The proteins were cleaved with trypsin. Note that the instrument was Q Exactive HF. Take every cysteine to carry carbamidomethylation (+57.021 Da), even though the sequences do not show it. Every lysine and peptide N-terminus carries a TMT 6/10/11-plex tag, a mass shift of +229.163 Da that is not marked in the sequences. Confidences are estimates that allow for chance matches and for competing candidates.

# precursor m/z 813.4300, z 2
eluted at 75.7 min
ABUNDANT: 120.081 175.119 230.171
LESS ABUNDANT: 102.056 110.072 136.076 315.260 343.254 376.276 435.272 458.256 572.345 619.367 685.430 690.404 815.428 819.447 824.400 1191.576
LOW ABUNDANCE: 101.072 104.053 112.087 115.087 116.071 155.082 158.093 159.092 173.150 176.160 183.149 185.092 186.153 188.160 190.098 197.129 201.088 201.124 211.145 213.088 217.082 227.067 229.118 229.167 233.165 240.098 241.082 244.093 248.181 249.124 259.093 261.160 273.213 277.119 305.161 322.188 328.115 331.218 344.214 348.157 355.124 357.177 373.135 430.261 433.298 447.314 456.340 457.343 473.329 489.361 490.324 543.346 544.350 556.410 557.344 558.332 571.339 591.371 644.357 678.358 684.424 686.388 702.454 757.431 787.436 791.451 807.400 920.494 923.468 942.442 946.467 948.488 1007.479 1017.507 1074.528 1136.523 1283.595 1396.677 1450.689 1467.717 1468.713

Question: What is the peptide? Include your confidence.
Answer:
  LFEAEEQDLFR, 90%

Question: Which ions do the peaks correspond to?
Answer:
175.119,y1
322.188,y2
435.272,y3
678.358,y5
807.400,y6
1007.479,y8
1136.523,y9
1283.595,y10
343.254,b1
490.324,b2
619.367,b3
690.404,b4
819.447,b5
948.488,b6
1191.576,b8
158.093,y1-17
305.161,y2-17
315.260,a1
591.371,a3
791.451,a5
920.494,a6
348.157,FEA internal
355.124,EQD-18 internal
357.177,QDL internal
373.135,EQD internal
101.072,imm. Q
102.056,imm. E
112.087,imm. R-17
120.081,imm. F
230.171,tag ion

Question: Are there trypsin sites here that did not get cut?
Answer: Count: 0.